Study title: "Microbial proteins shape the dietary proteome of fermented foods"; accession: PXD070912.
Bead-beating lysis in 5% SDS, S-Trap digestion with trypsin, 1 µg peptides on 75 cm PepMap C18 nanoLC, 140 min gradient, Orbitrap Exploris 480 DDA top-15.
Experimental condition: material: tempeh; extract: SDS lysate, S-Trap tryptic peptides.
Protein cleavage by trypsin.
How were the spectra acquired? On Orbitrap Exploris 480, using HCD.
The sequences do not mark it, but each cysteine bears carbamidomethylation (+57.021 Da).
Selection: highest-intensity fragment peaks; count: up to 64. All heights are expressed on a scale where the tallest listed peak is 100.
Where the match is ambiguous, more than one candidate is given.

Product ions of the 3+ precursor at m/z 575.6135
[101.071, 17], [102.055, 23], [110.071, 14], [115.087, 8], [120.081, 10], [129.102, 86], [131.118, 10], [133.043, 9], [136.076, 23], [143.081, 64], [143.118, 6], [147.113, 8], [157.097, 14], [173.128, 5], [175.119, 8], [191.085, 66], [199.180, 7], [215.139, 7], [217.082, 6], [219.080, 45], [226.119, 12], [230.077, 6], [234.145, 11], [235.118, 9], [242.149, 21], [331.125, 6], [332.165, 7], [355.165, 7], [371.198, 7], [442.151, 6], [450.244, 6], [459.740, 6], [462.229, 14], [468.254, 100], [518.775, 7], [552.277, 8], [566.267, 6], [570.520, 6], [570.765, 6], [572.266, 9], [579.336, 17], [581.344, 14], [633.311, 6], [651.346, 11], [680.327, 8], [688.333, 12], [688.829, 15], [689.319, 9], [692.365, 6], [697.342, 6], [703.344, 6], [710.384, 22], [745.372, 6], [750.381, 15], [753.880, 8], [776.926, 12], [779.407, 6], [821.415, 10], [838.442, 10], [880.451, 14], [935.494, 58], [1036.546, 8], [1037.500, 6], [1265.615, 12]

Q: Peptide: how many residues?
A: The peptide is 15 residues long.

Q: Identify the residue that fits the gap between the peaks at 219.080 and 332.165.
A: The two peaks differ by 113.085; this matches leucine or isoleucine (L/I), residue mass 113.084.

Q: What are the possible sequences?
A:
1) SMLQNDTPQELPHSK: firm

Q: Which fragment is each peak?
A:
- y1, 147.113
- y2, 234.145
- y4, 468.254
- y5, 581.344
- y6, 710.384
- y7, 838.442
- y8, 935.494
- y9, 1036.546
- y9^2+, 518.775
- y11, 1265.615
- y11^2+, 633.311
- y12^2+, 697.342
- y13^2+, 753.880
- b2, 219.080
- b3, 332.165
- y1-H2O, 129.102
- y4-H2O, 450.244
- y4-NH3^2+, 226.119
- y7-NH3, 821.415
- y8-NH3^2+, 459.740
- y12-H2O^2+, 688.333
- y12-NH3^2+, 688.829
- y13-NH3^2+, 745.372
- a2, 191.085
- DT internal, 217.082
- ND internal, 230.077
- PH internal, 235.118
- LQ internal, 242.149
- NDT internal, 331.125
- immonium Q, 101.071
- immonium E, 102.055
- immonium H, 110.071

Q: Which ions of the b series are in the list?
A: b2 and b3.